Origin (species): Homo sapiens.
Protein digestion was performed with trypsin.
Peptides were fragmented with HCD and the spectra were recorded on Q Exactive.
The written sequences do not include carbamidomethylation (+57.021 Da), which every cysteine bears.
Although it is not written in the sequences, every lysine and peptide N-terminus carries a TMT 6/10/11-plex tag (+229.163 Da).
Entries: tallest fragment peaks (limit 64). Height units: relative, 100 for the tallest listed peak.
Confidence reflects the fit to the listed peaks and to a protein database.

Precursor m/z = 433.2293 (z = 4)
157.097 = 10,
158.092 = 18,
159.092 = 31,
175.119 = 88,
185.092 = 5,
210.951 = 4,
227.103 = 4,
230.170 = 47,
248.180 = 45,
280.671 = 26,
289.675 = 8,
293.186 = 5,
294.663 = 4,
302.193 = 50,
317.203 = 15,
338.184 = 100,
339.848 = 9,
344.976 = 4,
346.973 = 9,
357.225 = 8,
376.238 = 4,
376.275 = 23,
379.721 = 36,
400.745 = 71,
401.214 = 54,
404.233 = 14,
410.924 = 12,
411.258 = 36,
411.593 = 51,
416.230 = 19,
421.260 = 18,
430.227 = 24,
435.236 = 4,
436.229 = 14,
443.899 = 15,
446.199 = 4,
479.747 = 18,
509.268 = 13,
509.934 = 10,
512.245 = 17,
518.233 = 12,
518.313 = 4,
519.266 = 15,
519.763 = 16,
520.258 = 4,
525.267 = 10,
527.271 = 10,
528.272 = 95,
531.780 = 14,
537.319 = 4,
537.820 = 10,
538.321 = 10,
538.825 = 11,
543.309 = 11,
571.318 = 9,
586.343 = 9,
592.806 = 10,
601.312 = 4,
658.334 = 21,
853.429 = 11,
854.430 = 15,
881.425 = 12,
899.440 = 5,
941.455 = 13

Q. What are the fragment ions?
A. {"175.119": "y_1+ +R", "401.214": "y_3+ +PE", "436.229": "y_6++ +WRQ", "479.747": "y_7++ +S", "528.272": "y_8++ +P", "317.203": "b_1+ +S", "404.233": "b_2+ +S", "280.671": "b_3++ +R", "338.184": "b_4++ +D", "430.227": "b_6++ +PS", "601.312": "b_8++ +WR", "443.899": "b_9+++ +Q", "519.266": "b_11+++ +PE", "158.092": "y_1-NH3+", "512.245": "y_4-NH3+", "854.430": "y_6-NH3+", "941.455": "y_7-NH3+", "519.763": "y_8-NH3++", "543.309": "b_3-NH3+", "658.334": "b_4-NH3+", "592.806": "b_8-NH3++", "376.238": "a_2+", "157.097": "internal PS-CO", "185.092": "internal PS", "227.103": "internal PE", "527.271": "internal PSWR", "159.092": "immonium W", "230.170": "cleaved tag"}

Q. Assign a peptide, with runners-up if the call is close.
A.
#1 SSRDPSWRQPER (99%)

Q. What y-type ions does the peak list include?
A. y1, y3, y6, y7 and y8.